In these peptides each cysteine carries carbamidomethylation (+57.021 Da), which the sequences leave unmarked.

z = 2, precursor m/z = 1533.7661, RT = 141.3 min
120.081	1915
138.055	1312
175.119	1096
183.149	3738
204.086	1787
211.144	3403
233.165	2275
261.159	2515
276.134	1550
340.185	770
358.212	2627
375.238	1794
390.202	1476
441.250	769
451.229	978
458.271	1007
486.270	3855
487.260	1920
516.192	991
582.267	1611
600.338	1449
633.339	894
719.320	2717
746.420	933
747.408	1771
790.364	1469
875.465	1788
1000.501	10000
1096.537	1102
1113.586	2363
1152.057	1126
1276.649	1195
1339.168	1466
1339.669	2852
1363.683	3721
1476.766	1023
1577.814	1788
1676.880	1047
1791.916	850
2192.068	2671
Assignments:
  120.081 imm. F
  175.119 y1
  183.149 internal-PI-CO
  211.144 internal-PI
  233.165 a2
  261.159 b2
  276.134 internal-FQ
  340.185 internal-LEP
  358.212 internal-PIF
  390.202 b3
  451.229 y3
  486.270 internal-PIFQ
  487.260 b4
  516.192 internal-PTSDD
  582.267 y4
  600.338 b5
  747.408 b6
  790.364 y6
  875.465 b7
  1000.501 y8
  1096.537 y19^2
  1113.586 y9
  1152.057 y20-NH3^2
  1276.649 y10
  1339.168 y23^2
  1339.669 y23^2 isotope
  1363.683 y11
  1476.766 y12
  1577.814 y13
  1676.880 y14
  1791.916 y15
  2192.068 y19
Interpretation: FLEPIFQPTSDDVTISYLPLAHMFER, probability 0.99
Mods: none
Chemical formula: C143H212N32O41S
Precursor error: -1.0 ppm
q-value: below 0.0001
Organism: Mus musculus

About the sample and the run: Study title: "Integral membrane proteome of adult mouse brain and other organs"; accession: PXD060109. The sample material stems from Mus musculus. Sample details: genotype: wild type; material: intestine; extract: integral membrane fraction (carbonate-extracted); time: adult. Digest: trypsin.